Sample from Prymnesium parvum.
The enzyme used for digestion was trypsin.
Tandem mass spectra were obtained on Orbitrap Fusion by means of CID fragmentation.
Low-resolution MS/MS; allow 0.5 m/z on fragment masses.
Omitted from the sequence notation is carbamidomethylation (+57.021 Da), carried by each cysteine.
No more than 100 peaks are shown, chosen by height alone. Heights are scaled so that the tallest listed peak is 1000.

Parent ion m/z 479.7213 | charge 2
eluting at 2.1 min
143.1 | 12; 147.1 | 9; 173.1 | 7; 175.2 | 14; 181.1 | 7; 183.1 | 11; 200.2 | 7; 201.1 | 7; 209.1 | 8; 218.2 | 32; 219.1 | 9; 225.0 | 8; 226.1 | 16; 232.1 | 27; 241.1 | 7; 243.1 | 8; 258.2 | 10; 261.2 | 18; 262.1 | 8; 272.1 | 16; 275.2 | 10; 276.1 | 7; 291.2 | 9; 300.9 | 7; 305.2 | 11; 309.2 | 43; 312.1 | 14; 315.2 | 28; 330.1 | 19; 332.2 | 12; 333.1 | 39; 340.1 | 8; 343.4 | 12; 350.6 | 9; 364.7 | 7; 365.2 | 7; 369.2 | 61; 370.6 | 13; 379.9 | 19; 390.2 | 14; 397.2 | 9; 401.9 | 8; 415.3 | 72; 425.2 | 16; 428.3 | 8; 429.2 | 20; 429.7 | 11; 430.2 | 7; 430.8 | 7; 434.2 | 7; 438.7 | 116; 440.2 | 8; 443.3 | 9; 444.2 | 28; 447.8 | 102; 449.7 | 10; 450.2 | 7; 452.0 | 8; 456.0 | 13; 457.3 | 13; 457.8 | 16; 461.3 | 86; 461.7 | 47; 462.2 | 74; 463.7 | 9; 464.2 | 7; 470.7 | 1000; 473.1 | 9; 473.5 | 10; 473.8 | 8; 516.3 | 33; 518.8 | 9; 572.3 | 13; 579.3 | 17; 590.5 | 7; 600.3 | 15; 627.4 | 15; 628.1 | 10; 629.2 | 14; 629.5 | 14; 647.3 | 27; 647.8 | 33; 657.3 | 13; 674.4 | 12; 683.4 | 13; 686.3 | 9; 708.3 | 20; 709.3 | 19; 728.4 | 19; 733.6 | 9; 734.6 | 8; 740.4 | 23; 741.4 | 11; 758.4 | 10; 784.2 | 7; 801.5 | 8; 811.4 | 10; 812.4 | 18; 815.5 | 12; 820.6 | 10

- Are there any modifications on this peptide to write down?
  Yep: oxidation on M5.

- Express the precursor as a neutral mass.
  Neutral mass = 2 × (m/z − 1.00728) = 957.428 Da.

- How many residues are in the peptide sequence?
  8 amino acid residues.

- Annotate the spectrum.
  p-H2O²⁺ 470.7; y3 369.2; y4 516.3; y5²⁺ 315.2; y2 232.1; y6-H2O 740.4; y6-H2O+i 741.4

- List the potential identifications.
  EAELM(+15.99)HGR 0.99

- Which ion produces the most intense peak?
  That peak, m/z 470.7, is p-H2O²⁺: the whole peptide after loss of water.